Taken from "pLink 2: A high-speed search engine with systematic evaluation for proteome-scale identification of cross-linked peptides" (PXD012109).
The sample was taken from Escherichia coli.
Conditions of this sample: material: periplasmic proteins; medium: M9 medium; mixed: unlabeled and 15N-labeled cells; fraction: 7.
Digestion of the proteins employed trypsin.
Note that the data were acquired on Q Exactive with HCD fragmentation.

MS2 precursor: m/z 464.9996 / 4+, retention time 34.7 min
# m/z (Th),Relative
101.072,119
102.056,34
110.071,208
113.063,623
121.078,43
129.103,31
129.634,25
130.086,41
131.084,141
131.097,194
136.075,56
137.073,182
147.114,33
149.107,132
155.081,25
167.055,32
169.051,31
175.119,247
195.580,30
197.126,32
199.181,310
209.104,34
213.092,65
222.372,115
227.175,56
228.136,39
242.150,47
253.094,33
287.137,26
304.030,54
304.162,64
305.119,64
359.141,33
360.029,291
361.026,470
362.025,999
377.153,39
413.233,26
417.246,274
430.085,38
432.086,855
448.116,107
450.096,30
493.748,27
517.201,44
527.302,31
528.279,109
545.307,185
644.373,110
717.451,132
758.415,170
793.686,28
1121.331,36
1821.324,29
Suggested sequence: IIQAHDGHNLNVQLER
How sure: very strong, 99%
Modifications: none
Elemental formula: C79H129N27O25
Calculated monoisotopic mass: 1855.9653 Da
Mass error: +2.2 ppm
Intensity explained: 27%
Cleavages seen: 8 of 15
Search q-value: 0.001
Protein's organism: Escherichia coli
Observed mass: 1855.969 Da
Peptide ends: one end was not made by the enzyme
Marked peaks: 101.072 = imm Q, 102.056 = imm E, 110.071 = imm H, 175.119 = y1, 199.181 = a2, 227.175 = b2, 287.137 = y2-NH3, 304.162 = y2, 417.246 = y3, 493.748 = b9(2+), 528.279 = y4-NH3, 545.307 = y4, 644.373 = y5, 758.415 = y6